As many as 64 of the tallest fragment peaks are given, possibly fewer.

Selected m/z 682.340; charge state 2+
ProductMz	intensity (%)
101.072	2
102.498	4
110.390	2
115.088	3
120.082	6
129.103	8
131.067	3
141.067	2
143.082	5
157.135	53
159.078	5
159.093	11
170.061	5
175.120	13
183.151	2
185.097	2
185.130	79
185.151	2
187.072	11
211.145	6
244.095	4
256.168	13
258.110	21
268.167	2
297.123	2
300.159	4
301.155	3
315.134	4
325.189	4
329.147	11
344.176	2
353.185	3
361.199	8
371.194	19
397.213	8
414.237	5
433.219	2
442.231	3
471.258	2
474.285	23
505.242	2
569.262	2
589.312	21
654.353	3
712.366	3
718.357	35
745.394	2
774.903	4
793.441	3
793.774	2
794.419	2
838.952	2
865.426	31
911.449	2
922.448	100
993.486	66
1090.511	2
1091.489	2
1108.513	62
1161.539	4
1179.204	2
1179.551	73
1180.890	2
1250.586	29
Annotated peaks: 115.088 (AA-CO internal) | 120.082 (immonium F) | 143.082 (AA internal) | 157.135 (a_2) | 159.078 (AD-CO internal) | 159.093 (immonium W) | 175.120 (y_1) | 185.130 (b_2) | 187.072 (AD internal) | 244.095 (DAG internal) | 256.168 (b_3) | 258.110 (AAD internal) | 315.134 (ADAG internal) | 329.147 (AADA internal) | 344.176 (y_2-NH3) | 353.185 (b_4-H2O) | 361.199 (y_2) | 371.194 (b_4) | 414.237 (a_5) | 433.219 (y_6²⁺) | 442.231 (b_5) | 474.285 (y_3) | 589.312 (y_4) | 718.357 (y_5) | 865.426 (y_6) | 922.448 (y_7) | 993.486 (y_8) | 1090.511 (y_9-H2O) | 1091.489 (y_9-NH3) | 1108.513 (y_9) | 1161.539 (y_10-H2O) | 1179.551 (y_10) | 1250.586 (y_11)
Peptide call: LAADAGFEDLWR (very strong)
Modified residues: none; Molecular formula: C62H90N16O19; Theoretical neutral mass: 1362.6568 Da; Bonds covered: 11 of 11; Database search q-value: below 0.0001

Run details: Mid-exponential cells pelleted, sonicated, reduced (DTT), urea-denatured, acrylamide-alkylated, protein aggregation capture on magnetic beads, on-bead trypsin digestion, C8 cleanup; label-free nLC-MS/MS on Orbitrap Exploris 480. Experimental condition: material: cells; genotype: wild type; treatment: electron donor: ethanol; dose: 20 mM; medium: sulfate basal medium with cobalt and vitamin B12; time: mid-exponential phase. The digestion used trypsin. Instrument = Orbitrap Exploris 480; fragmentation = HCD.